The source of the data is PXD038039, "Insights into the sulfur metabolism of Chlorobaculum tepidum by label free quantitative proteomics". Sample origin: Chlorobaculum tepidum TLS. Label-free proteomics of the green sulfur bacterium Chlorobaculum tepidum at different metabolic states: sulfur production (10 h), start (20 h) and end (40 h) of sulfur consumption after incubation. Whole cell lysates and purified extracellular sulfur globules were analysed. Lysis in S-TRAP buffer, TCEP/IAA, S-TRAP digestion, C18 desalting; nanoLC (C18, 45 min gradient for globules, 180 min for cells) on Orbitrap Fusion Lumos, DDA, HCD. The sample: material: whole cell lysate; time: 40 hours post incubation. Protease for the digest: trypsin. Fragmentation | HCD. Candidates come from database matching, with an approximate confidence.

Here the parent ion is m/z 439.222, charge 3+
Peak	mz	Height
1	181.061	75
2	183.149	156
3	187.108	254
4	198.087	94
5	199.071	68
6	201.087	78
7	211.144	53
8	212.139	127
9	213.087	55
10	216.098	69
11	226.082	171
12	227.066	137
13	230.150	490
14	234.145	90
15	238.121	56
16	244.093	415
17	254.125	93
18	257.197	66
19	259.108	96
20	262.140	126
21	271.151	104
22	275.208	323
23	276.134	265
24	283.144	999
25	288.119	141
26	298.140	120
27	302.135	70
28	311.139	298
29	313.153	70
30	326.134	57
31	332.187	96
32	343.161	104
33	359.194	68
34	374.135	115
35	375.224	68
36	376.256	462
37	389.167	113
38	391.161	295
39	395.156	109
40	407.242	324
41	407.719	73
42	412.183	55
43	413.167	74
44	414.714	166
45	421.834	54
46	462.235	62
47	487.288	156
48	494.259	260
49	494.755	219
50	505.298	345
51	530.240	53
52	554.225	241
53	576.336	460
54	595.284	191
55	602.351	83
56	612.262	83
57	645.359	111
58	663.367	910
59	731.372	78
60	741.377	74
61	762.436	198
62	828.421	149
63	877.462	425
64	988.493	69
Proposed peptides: {"YFQDVSAETKK": "secure"}
Mods: none | Explained intensity: 70% | Bond coverage: 8 of 10 | Protein: Inosine-5'-monophosphate dehydrogenase (guaB, Q8KCW4) | Location: 407-417
Annotation: 187.108 int. VS | 201.087 int. AE | 212.139 int. TK-H2O | 216.098 int. QD-CO | 230.150 int. TK | 244.093 int. QD | 257.197 y2-H2O | 275.208 y2 | 276.134 int. FQ | 283.144 a2 | 288.119 int. SAE | 302.135 int. DVS | 311.139 b2 | 332.187 y6++ | 343.161 int. QDV | 359.194 int. ETK | 376.256 y3 | 389.167 int. SAET | 391.161 int. FQD | 487.288 y4-H2O | 494.259 y9-H2O++ | 494.755 y9-NH3++ | 505.298 y4 | 554.225 b4 | 576.336 y5 | 645.359 y6-H2O | 663.367 y6 | 762.436 y7 | 877.462 y8 | 988.493 y9-NH3